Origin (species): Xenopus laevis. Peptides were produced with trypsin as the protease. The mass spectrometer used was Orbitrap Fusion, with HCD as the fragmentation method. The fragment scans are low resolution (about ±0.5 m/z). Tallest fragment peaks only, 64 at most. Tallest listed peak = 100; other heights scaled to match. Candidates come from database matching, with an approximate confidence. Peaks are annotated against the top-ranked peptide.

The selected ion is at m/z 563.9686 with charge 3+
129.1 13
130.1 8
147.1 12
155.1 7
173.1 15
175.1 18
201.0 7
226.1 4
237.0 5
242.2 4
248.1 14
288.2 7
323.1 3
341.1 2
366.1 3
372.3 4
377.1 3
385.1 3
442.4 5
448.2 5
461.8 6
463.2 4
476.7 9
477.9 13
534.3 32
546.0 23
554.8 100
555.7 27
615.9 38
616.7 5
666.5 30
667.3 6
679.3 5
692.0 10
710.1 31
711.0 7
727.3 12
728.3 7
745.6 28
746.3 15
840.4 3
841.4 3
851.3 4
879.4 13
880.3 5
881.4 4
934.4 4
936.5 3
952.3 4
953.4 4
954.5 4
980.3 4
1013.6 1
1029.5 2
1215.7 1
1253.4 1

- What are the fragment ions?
  175.1,y1+ +R
288.2,y2+ +I
727.3,y7+
442.4,y8++ +R
477.9,y9++ +A
534.3,y10++ +L
615.9,y11++ +Y
666.5,y12++ +T
710.1,y13++ +S
745.6,y14++ +A
201.0,b2+ +EA
936.5,y9-H2O+
341.1,b4-H2O+
173.1,a2+
728.3,y7+ M+1

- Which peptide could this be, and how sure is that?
  EAASTYLARPAPSSIR - 0.99